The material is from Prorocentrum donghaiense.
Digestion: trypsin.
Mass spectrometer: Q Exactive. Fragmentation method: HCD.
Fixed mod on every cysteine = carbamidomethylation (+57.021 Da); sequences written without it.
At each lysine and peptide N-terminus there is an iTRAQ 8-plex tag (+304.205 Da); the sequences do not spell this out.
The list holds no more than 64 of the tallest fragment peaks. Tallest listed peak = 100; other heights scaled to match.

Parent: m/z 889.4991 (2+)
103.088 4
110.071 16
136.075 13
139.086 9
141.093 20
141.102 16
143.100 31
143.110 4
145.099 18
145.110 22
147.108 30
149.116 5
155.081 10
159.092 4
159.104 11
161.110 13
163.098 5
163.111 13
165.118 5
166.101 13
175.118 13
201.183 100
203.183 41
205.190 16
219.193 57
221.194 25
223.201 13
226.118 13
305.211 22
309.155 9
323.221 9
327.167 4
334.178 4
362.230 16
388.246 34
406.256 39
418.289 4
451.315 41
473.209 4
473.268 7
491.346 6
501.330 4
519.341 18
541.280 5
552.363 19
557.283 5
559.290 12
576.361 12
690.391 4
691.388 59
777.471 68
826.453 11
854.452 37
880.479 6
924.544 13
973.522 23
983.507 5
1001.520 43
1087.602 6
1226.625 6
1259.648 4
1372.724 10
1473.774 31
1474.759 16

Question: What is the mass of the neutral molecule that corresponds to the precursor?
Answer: 1776.984 Da, from (m/z − 1.00728) × 2.

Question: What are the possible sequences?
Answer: {"TLGDYFPGATK": "99%"}

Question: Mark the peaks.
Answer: 136.075 [Y immonium], 226.118 [internal-PGA], 305.211 [whole tag], 327.167 [internal-PGAT], 406.256 [b1], 451.315 [y1], 491.346 [a2], 501.330 [b2-H2O], 519.341 [b2], 552.363 [y2], 576.361 [b3], 691.388 [b4], 777.471 [y5], 826.453 [a5], 854.452 [b5], 924.544 [y6], 973.522 [a6], 983.507 [b6-H2O], 1001.520 [b6], 1087.602 [y7], 1226.625 [b9], 1259.648 [y9], 1372.724 [y10]

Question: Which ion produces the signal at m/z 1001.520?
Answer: m/z 1001.520, ion b6, the first 6 residues (TLGDYF), charge 1+.

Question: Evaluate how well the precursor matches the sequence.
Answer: With a calculated m/z of 889.5009, the error comes to -2.0 ppm.